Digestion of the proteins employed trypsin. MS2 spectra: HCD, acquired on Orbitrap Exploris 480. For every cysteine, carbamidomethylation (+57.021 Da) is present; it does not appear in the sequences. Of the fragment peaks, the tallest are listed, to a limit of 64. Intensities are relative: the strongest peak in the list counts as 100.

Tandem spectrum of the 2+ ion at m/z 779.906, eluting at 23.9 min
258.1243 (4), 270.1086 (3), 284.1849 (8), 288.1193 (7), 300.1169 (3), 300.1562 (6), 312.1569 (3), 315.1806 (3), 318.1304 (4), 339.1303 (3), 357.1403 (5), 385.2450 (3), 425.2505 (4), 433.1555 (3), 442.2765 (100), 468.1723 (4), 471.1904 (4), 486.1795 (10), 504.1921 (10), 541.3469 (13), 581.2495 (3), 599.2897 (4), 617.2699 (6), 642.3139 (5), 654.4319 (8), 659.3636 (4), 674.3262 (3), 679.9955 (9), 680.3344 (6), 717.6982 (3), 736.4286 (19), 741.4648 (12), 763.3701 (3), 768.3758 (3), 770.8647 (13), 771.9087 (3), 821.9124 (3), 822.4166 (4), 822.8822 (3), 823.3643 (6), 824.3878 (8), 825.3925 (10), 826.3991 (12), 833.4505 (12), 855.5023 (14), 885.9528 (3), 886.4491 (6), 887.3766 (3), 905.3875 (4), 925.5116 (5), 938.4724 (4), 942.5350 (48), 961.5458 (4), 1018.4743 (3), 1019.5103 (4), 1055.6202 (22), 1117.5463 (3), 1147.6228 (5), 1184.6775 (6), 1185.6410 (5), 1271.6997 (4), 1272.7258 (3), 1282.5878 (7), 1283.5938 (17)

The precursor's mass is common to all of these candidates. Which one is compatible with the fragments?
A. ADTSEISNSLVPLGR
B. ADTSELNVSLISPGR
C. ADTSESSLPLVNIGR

ADTSEISNSLVPLGR, listed as A.

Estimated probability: 99%
Fragment assignments:
mz,ion
270.1086,b3-H2O+
288.1193,b3+
318.1304,TSE internal
357.1403,b4-H2O+
425.2505,y4-NH3+
433.1555,DTSE internal
442.2765,y4+
486.1795,b5-H2O+
504.1921,b5+
541.3469,y5+
617.2699,b6+
654.4319,y6+
741.4648,y7+
855.5023,y8+
887.3766,b9-H2O+
905.3875,b9+
925.5116,y9-NH3+
942.5350,y9+
1018.4743,b10+
1055.6202,y10+
1117.5463,b11+
1184.6775,y11+
1271.6997,y12+